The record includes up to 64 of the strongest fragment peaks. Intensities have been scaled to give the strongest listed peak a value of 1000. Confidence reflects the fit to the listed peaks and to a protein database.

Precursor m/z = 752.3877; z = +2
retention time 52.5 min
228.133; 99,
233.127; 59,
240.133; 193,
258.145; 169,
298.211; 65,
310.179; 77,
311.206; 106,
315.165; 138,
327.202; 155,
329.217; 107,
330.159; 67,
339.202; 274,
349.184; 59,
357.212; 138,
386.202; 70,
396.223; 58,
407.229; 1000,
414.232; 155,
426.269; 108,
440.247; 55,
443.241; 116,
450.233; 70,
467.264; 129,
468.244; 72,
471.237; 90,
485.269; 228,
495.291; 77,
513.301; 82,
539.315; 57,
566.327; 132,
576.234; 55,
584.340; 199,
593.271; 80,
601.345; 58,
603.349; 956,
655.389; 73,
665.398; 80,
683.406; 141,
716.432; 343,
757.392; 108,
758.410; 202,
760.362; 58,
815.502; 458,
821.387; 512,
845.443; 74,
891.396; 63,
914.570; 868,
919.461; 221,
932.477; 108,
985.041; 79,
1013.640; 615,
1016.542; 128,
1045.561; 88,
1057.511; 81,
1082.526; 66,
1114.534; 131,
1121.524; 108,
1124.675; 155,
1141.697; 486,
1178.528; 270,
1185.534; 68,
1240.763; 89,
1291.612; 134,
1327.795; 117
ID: VLLGGGWPEM[Oxidation]VMAK
Confidence: fair, 75%
Lower-ranked matches: VLLGGGWPEMVM[Oxidation]AK, speculative, 15%
Too few site-determining ions to place the modification firmly.
Marked peaks, taking the likeliest candidate:
228.133; 99 (unknown),
233.127; 59 (unknown),
240.133; 193 (unknown),
258.145; 169 (unknown),
298.211; 65 (unknown),
310.179; 77 (unknown),
311.206; 106 (unknown),
315.165; 138 (unknown),
327.202; 155 (unknown),
329.217; 107 (unknown),
330.159; 67 (unknown),
339.202; 274 (unknown),
349.184; 59 (unknown),
357.212; 138 (unknown),
386.202; 70 (unknown),
396.223; 58 (unknown),
407.229; 1000 (unknown),
414.232; 155 (unknown),
426.269; 108 (unknown),
440.247; 55 (unknown),
443.241; 116 (unknown),
450.233; 70 (unknown),
467.264; 129 (unknown),
468.244; 72 (unknown),
471.237; 90 (unknown),
485.269; 228 (unknown),
495.291; 77 (unknown),
513.301; 82 (unknown),
539.315; 57 (unknown),
566.327; 132 (unknown),
576.234; 55 (unknown),
584.340; 199 (unknown),
593.271; 80 (unknown),
601.345; 58 (unknown),
603.349; 956 (unknown),
655.389; 73 (unknown),
665.398; 80 (unknown),
683.406; 141 (unknown),
716.432; 343 (unknown),
757.392; 108 (y7-CH4SO+),
758.410; 202 (unknown),
760.362; 58 (unknown),
815.502; 458 (unknown),
821.387; 512 (y7+),
845.443; 74 (unknown),
891.396; 63 (unknown),
914.570; 868 (unknown),
919.461; 221 (unknown),
932.477; 108 (unknown),
985.041; 79 (unknown),
1013.640; 615 (unknown),
1016.542; 128 (unknown),
1045.561; 88 (unknown),
1057.511; 81 (y10-CH4SO+),
1082.526; 66 (unknown),
1114.534; 131 (y11-CH4SO+),
1121.524; 108 (unknown),
1124.675; 155 (unknown),
1141.697; 486 (unknown),
1178.528; 270 (y11+),
1185.534; 68 (unknown),
1240.763; 89 (unknown),
1291.612; 134 (y12+),
1327.795; 117 (unknown)

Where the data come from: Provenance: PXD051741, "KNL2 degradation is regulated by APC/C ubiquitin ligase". Source organism: Arabidopsis thaliana. Sample conditions: extract: IgG bead affinity purification, in-gel tryptic digest. Protein cleavage by trypsin. Run on maXis.